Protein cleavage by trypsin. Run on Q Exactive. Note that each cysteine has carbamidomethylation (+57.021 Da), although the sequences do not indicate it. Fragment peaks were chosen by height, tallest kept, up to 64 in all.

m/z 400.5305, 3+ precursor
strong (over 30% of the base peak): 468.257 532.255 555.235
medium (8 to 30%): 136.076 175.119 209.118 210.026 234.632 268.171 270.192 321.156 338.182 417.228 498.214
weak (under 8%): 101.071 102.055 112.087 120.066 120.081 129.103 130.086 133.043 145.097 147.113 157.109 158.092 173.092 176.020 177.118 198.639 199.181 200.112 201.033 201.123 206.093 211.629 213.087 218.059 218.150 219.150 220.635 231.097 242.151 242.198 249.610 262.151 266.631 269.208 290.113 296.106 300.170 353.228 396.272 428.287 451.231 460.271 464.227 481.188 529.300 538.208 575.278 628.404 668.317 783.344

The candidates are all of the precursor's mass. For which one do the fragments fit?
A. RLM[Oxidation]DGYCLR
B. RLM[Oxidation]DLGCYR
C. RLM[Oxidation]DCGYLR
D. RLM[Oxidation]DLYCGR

Candidate B, RLM[Oxidation]DLGCYR.

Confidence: probable
Peaks accounted for:
  175.119 y1 +R
  338.182 y2 +Y
  498.214 y3 +C
  249.610 y3^2
  555.235 y4 +G
  668.317 y5 +L
  783.344 y6 +D
  270.192 b2 +RL
  417.228 b3 +M[Oxidation]
  209.118 b3^2
  532.255 b4 +D
  266.631 b4^2
  157.109 y1-H2O
  158.092 y1-NH3
  321.156 y2-NH3
  481.188 y3-NH3
  538.208 y4-NH3
  353.228 b3-CH4SO
  200.112 b3-H2O^2
  468.257 b4-CH4SO
  242.198 a2
  218.059 internal GC
  112.087 immonium R-NH3
  133.043 immonium C(cam)
  136.076 immonium Y